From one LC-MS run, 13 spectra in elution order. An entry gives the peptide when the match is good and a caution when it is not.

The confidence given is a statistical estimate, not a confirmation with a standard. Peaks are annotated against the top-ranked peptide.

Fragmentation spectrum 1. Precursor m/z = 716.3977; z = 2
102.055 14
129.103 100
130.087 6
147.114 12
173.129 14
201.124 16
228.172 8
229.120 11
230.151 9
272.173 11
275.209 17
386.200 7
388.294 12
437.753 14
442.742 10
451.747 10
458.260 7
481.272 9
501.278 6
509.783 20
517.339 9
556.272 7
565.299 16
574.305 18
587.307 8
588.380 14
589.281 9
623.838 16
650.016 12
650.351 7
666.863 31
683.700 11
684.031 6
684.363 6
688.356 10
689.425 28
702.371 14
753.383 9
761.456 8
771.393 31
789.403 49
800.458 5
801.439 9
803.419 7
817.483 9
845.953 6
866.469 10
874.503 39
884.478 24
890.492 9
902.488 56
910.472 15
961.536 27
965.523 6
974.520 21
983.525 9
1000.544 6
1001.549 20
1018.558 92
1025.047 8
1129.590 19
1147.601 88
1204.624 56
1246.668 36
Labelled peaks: [(761.456, "y7"), (890.492, "y8 +E"), (1147.601, "y11 +GAE"), (574.305, "y11²⁺"), (1204.624, "y12 +G"), (666.863, "y13²⁺ +K"), (228.172, "b2 +VK"), (1129.590, "y11-H2O"), (565.299, "y11-H2O²⁺"), (102.055, "imm(E)")]
Candidate peptides:
* VKGGAEETTTGILR (fairly high, 85%)
* another sequence or form (very low, 15%)
PTMs: none
Molecular formula: C60H106N18O22
Precursor error: +5.5 ppm
Explained intensity: 22%
Species: Acididesulfobacillus acetoxydans
Precursor neutral mass: 1430.781 Da

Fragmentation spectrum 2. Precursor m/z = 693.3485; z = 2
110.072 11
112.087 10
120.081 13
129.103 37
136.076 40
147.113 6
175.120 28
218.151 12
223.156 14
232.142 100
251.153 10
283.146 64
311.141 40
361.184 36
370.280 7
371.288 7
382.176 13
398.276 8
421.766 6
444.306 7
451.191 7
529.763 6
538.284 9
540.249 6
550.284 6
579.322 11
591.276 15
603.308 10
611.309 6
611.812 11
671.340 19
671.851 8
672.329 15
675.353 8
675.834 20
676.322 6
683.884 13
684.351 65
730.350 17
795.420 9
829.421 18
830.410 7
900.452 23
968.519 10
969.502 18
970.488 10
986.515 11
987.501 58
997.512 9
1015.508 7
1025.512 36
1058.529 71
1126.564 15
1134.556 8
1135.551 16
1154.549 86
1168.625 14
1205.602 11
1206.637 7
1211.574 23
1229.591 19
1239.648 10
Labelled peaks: [(175.120, "y1 +R"), (232.142, "y2 +G"), (361.184, "y3 +E"), (591.276, "y5 +TE"), (538.284, "y10²⁺"), (611.812, "y11²⁺ +F"), (311.141, "b2 +YF"), (382.176, "b3 +A"), (540.249, "b5 +SA"), (795.420, "b7 +VR"), (1025.512, "b9 +TE"), (1154.549, "b10 +E"), (1211.574, "b11 +G"), (730.350, "y6-NH3"), (829.421, "y7-NH3"), (900.452, "y8-NH3"), (986.515, "y9-H2O"), (987.501, "y9-NH3"), (1058.529, "y10-NH3"), (529.763, "y10-NH3²⁺"), (1205.602, "y11-NH3"), (603.308, "y11-NH3²⁺"), (283.146, "a2"), (997.512, "a9"), (1126.564, "a10"), (684.351, "p-H2O²⁺"), (112.087, "imm(R-NH3)"), (120.081, "imm(F)"), (136.076, "imm(Y)")]
Candidate peptides:
* YFASAVRTEEGR (high, 99%)
PTMs: none
Molecular formula: C60H92N18O20
Precursor error: +6.4 ppm
Explained intensity: 70%
Species: Acididesulfobacillus acetoxydans
Precursor neutral mass: 1384.682 Da

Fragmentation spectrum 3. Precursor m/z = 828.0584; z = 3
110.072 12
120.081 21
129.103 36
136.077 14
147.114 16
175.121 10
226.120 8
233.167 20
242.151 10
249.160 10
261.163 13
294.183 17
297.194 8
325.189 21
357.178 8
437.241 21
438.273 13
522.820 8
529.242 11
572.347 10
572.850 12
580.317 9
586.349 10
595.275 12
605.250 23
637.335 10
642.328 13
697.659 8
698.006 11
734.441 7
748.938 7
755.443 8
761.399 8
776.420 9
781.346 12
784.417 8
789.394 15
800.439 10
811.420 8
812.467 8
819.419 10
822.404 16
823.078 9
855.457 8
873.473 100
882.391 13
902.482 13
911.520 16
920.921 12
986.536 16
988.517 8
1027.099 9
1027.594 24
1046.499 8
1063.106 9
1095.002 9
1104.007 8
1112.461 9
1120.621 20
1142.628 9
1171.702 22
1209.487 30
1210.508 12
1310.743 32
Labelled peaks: [(147.114, "y1 +K"), (294.183, "y2 +F"), (595.275, "y5 +GED"), (781.346, "y7 +GE"), (882.391, "y8 +T"), (1112.461, "y10 +DD"), (1209.487, "y11 +P"), (605.250, "y11²⁺"), (920.921, "y16²⁺"), (529.242, "b4"), (642.328, "b5 +L"), (789.394, "b6 +F"), (902.482, "b7 +L"), (580.317, "b9²⁺ +KE"), (637.335, "b10²⁺ +N"), (1095.002, "b19²⁺"), (129.103, "y1-H2O"), (249.160, "a2"), (761.399, "a6"), (110.072, "imm(H)"), (120.081, "imm(F)"), (136.077, "imm(Y)")]
Candidate peptides:
* LYDHLFLKENPDDTGEGEDFK (high, 99%)
PTMs: none
Molecular formula: C111H160N26O39
Precursor error: +8.0 ppm
Explained intensity: 35%
Species: Acididesulfobacillus acetoxydans
Precursor neutral mass: 2481.153 Da

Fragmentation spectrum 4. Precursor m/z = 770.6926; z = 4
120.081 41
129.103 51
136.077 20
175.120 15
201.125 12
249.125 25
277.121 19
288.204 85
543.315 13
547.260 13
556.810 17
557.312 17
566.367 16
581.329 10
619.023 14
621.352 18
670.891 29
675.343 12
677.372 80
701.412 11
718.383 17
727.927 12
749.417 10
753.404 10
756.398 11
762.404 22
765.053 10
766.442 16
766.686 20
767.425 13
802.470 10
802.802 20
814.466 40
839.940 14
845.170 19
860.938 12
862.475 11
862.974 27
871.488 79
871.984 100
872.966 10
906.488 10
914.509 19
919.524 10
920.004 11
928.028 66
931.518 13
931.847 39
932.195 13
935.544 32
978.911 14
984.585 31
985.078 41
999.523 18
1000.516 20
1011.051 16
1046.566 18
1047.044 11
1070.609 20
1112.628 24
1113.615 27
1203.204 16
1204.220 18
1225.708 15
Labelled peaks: [(175.120, "y1 +R"), (288.204, "y2 +L"), (1113.615, "y9"), (557.312, "y9²⁺"), (621.352, "y10²⁺ +K"), (670.891, "y11²⁺ +V"), (814.466, "y14²⁺ +SSL"), (543.315, "y14³⁺"), (871.488, "y15²⁺ +N"), (581.329, "y15³⁺"), (928.028, "y16²⁺ +L"), (619.023, "y16³⁺"), (984.585, "y17²⁺ +L"), (1203.204, "y22²⁺"), (802.470, "y22³⁺"), (845.170, "y23³⁺ +K"), (277.121, "b2 +FE"), (547.260, "b5 +GNV"), (675.343, "b6 +K"), (999.523, "b10"), (1112.628, "b11 +L"), (556.810, "b11²⁺"), (1225.708, "b12 +L"), (931.518, "b26³⁺"), (862.475, "y15-H2O²⁺"), (862.974, "y15-NH3²⁺"), (919.524, "y16-NH3²⁺"), (249.125, "a2"), (766.442, "p-NH3⁴⁺"), (201.125, "internal SL"), (120.081, "imm(F)"), (802.802, "y22³⁺ M+1"), (871.984, "y15²⁺ M+1"), (931.847, "b26³⁺ M+1")]
Candidate peptides:
* FEGNVKPGGLLLLNSSLVKVEPQRTDLR (fairly high, 90%)
PTMs: none
Molecular formula: C137H231N39O41
Precursor error: +7.2 ppm
Explained intensity: 61%
Species: Acididesulfobacillus acetoxydans
Precursor neutral mass: 3078.741 Da

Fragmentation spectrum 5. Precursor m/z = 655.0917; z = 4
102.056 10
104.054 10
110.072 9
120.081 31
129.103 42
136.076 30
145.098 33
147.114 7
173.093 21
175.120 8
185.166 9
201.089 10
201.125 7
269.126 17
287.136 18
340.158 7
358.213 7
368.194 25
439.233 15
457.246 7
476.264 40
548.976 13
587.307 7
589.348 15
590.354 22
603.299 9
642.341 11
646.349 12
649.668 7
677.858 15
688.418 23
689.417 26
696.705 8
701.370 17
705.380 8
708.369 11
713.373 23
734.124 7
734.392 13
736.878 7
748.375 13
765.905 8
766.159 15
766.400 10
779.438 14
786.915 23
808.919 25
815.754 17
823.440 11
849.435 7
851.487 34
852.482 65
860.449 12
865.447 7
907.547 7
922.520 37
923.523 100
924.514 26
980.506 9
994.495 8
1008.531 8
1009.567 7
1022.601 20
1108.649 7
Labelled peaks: [(175.120, "y1 +R"), (779.438, "y7"), (907.547, "y8 +K"), (701.370, "y12²⁺"), (736.878, "y13²⁺ +A"), (808.919, "y15²⁺ +GS"), (865.447, "y16²⁺ +I"), (980.506, "y18²⁺ +TE"), (696.705, "y19³⁺ +K"), (734.392, "y20³⁺ +I"), (815.754, "y22³⁺ +ED"), (173.093, "b2 +TA"), (705.380, "y6-NH3"), (145.098, "a2"), (102.056, "imm(E)"), (104.054, "imm(M)"), (136.076, "imm(Y)")]
Candidate peptides:
* TAEDIKTEIGSAYMAEKGITYAVR (fairly high, 90%)
PTMs: none
Molecular formula: C114H185N29O39S
Precursor error: +10.4 ppm
Explained intensity: 22%
Species: Acididesulfobacillus acetoxydans
Precursor neutral mass: 2616.338 Da
Another precursor seems to contribute: AGGTVAYVIPGFR [z=2] - b4 287.136, b6 457.246, y4 476.264, y5 589.348, y6 688.418, y7 851.487, y8 922.520

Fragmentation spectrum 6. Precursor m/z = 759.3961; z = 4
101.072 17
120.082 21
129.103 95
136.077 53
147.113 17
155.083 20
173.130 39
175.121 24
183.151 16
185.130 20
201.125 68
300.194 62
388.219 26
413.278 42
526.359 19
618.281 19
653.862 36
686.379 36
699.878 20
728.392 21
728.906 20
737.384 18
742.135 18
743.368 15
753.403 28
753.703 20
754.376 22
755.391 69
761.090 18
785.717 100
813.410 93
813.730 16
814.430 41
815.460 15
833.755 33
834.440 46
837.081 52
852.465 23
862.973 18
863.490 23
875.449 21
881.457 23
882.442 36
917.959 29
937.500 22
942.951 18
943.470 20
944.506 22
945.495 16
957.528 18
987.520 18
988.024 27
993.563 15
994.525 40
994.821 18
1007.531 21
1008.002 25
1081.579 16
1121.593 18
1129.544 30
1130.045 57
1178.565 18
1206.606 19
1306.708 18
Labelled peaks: [(147.113, "y1 +K"), (1121.593, "y9"), (813.410, "y13²⁺"), (942.951, "y15²⁺ +MQ"), (1129.544, "y18²⁺ +PFE"), (785.717, "y19³⁺ +P"), (837.081, "y21³⁺ +PG"), (945.495, "y24³⁺ +VIL"), (201.125, "b2 +TV"), (300.194, "b3 +V"), (413.278, "b4 +I"), (526.359, "b5 +L"), (129.103, "y1-H2O"), (173.130, "a2"), (101.072, "imm(Q)"), (120.082, "imm(F)"), (1130.045, "y18²⁺ M+1")]
Candidate peptides:
* TVVILPGPPFEMQPMFENHVRPELEK (fairly high, 90%)
PTMs: none
Molecular formula: C139H216N34O38S2
Precursor error: +3.2 ppm
Explained intensity: 40%
Species: Acididesulfobacillus acetoxydans
Precursor neutral mass: 3033.555 Da

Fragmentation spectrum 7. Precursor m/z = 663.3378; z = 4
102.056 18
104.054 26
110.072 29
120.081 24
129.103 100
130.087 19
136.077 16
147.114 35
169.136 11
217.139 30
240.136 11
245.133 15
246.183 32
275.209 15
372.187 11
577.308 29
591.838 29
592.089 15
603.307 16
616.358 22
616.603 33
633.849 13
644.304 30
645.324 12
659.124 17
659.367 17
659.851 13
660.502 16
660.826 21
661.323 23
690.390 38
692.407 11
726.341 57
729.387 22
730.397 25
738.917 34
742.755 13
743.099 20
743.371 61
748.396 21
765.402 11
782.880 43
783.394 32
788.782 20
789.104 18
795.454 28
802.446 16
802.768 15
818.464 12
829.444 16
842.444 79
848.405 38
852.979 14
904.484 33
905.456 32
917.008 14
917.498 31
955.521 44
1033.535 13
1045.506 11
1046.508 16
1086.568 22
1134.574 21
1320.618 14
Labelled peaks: [(147.114, "y1 +K"), (275.209, "y2 +K"), (748.396, "y6"), (904.484, "y8 +GV"), (1033.535, "y9 +E"), (1134.574, "y10 +T"), (603.307, "y11²⁺ +A"), (1320.618, "y12 +D"), (660.826, "y12²⁺"), (726.341, "y13²⁺ +M"), (782.880, "y14²⁺ +L"), (848.405, "y15²⁺ +M"), (644.304, "b6"), (743.371, "b7 +V"), (372.187, "b7²⁺"), (842.444, "b8 +V"), (955.521, "b9 +L"), (1086.568, "b10 +M"), (129.103, "y1-H2O"), (130.087, "y1-NH3"), (829.444, "y7-H2O"), (102.056, "imm(E)"), (104.054, "imm(M)"), (661.323, "y12²⁺ M+1")]
Candidate peptides:
* AVDRSDVVLMLMDATEGVTEQDKK (high, 99%)
PTMs: none
Molecular formula: C110H188N30O41S2
Precursor error: +8.7 ppm
Explained intensity: 49%
Species: Acididesulfobacillus acetoxydans
Precursor neutral mass: 2649.322 Da

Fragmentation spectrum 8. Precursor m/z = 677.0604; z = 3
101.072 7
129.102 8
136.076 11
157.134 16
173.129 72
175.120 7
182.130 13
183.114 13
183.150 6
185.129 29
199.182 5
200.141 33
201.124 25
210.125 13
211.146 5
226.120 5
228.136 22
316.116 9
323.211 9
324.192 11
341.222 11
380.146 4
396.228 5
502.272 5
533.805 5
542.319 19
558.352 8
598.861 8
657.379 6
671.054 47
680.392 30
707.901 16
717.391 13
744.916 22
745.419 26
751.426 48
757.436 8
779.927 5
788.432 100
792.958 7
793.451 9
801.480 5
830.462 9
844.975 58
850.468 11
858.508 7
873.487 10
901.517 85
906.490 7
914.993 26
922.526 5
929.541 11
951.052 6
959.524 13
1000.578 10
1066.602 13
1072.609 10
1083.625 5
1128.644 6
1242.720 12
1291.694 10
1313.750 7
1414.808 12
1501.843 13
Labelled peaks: [(175.120, "y1 +R"), (558.352, "y4 +RLN"), (1083.625, "y9"), (542.319, "y9²⁺"), (598.861, "y10²⁺ +L"), (680.392, "y11²⁺ +Y"), (744.916, "y12²⁺ +E"), (788.432, "y13²⁺ +S"), (844.975, "y14²⁺ +L"), (901.517, "y15²⁺ +L"), (951.052, "y16²⁺ +V"), (228.136, "b2 +QV"), (341.222, "b3 +L"), (1066.602, "y9-NH3"), (533.805, "y9-NH3²⁺"), (779.927, "y13-NH3²⁺"), (210.125, "b2-H2O"), (323.211, "b3-H2O"), (324.192, "b3-NH3"), (101.072, "a1"), (200.141, "a2"), (671.054, "p-H2O³⁺"), (173.129, "internal LS-CO"), (183.114, "internal LS-H2O"), (183.150, "internal LP-CO"), (201.124, "internal LS"), (211.146, "internal LP"), (380.146, "internal SEY"), (136.076, "imm(Y)")]
Candidate peptides:
* QVLLSEYLPTLVDRLNR (high, 99%)
PTMs: none
Molecular formula: C91H153N25O27
Precursor error: +11.1 ppm
Explained intensity: 62%
Precursor neutral mass: 2028.159 Da
Another precursor seems to contribute: IAVGSVPIYQAAIEAIEKR [z=3] - b2 185.129, y6 745.419, y7 858.508, y8 929.541, y9 1000.578, y10 1128.644, y13 1501.843

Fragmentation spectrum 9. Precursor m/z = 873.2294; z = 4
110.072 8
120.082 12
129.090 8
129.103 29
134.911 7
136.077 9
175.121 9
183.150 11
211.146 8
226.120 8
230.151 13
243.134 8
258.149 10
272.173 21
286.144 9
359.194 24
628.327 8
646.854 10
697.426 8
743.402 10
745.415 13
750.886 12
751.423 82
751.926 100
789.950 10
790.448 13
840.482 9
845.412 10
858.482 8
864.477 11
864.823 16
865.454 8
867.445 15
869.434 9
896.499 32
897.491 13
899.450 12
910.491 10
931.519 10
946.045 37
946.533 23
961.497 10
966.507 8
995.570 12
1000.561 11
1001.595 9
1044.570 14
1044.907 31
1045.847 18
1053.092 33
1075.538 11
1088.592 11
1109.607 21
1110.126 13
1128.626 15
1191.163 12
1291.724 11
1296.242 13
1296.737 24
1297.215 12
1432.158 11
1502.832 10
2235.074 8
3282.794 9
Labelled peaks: [(175.121, "y1 +R"), (697.426, "y7"), (789.950, "y14²⁺"), (896.499, "y16²⁺ +NV"), (946.045, "y17²⁺ +V"), (995.570, "y18²⁺ +V"), (1053.092, "y19²⁺ +D"), (1109.607, "y20²⁺ +L"), (1191.163, "y21²⁺ +Y"), (1296.242, "y23²⁺ +PL"), (864.477, "y23³⁺"), (1044.570, "y29³⁺"), (230.151, "b2 +TK"), (359.194, "b3 +E"), (899.450, "b9"), (750.886, "b14²⁺"), (120.082, "imm(F)"), (136.077, "imm(Y)"), (790.448, "y14²⁺ M+1"), (1044.907, "y29³⁺ M+1"), (1296.737, "y23²⁺ M+1")]
Candidate peptides:
* TKEPGSLGEPLYLDVVNVFYGRETKPVIVGGR (fairly high, 90%)
PTMs: none
Molecular formula: C159H253N41O47
Precursor error: +6.2 ppm
Explained intensity: 36%
Species: Acididesulfobacillus acetoxydans
Precursor neutral mass: 3488.888 Da

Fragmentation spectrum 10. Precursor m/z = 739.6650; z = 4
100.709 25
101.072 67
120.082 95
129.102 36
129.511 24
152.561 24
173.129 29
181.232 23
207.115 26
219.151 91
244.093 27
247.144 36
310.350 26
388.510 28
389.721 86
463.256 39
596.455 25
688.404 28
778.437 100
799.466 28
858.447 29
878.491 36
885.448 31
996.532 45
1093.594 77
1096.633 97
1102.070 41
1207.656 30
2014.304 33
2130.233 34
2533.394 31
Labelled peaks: [(778.437, "y7"), (389.721, "y7²⁺"), (463.256, "y8²⁺ +F"), (996.532, "y9 +A"), (1093.594, "y10 +P"), (247.144, "b2 +FV"), (219.151, "a2"), (244.093, "internal GAD"), (101.072, "imm(Q)"), (120.082, "imm(F)")]
Candidate peptides:
* FVQGADFPILNIHPSLLPAFPGLHAQR (low, 60%)
* another sequence or form (low, 40%)
Precursor neutral mass: 2954.631 Da

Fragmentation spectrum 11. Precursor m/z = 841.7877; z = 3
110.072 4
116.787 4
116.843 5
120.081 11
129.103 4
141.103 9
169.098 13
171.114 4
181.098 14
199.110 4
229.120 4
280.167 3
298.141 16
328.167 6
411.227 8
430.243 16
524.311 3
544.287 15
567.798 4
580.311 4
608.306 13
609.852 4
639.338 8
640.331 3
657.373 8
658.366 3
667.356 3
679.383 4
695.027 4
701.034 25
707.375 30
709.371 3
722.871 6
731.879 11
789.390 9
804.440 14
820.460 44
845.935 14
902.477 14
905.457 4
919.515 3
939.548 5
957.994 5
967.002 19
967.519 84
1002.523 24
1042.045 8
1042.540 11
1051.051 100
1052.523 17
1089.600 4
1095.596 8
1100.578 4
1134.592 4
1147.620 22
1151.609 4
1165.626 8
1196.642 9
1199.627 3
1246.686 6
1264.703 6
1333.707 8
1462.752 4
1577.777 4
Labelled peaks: [(1089.600, "y9"), (1333.707, "y11 +LM"), (667.356, "y11²⁺"), (658.366, "y11-H2O²⁺"), (1462.752, "y12-H2O"), (731.879, "y12-H2O²⁺"), (1196.642, "y21-H2O²⁺"), (657.373, "b6-NH3"), (709.371, "b13-NH3²⁺"), (120.081, "imm(F)")]
Candidate peptides:
* LTSKPFGVNVM(ox)LMSPFVEEIIR (low, 45%)
* ALPELPKTSQPNPQSLLERYNK (very low, 15%)
* another sequence or form (low, 40%)
Precursor neutral mass: 2522.341 Da
Another precursor seems to contribute: DLLEHVIFPTVPAELLDEHTKYFINPTGR [z=4] - b2 229.120, y4 430.243, y5 544.287, b5 608.306, b6 707.375, y7 804.440, b7 820.460, b8 967.519, y9 1095.596, b10 1165.626, y13 1577.777

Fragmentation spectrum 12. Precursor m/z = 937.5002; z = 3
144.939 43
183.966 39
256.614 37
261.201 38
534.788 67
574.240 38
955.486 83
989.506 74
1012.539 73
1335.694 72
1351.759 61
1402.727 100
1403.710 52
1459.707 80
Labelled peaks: [(989.506, "y9"), (1459.707, "y14"), (955.486, "b9"), (534.788, "b10²⁺ +L"), (1351.759, "b13 +VAI")]
Candidate peptides:
* DIRDLAGVDLVAIGPSTQAALEEMGLR (low, 60%)
* another sequence or form (low, 40%)
Precursor neutral mass: 2809.479 Da

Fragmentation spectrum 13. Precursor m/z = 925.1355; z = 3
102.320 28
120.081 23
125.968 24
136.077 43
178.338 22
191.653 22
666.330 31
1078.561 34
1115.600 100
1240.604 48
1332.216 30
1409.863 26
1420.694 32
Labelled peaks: [(1115.600, "y10"), (1420.694, "y13 +MSS"), (666.330, "b6"), (1240.604, "b11"), (120.081, "imm(F)"), (136.077, "imm(Y)")]
Candidate peptides:
* GKGFFEPTVNYIMSSPVVAMVWEGK (low, 60%)
* another sequence or form (low, 40%)
Precursor neutral mass: 2772.385 Da

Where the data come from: Taxon: Acididesulfobacillus acetoxydans. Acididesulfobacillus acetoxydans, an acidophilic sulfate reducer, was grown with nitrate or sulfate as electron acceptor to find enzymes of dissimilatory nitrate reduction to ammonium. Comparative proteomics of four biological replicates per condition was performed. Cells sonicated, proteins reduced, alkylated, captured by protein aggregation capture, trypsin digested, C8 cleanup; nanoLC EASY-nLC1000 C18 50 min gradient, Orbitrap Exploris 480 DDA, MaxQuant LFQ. The sample was digested using trypsin. Fragment spectra were generated by HCD and measured on Orbitrap Exploris 480.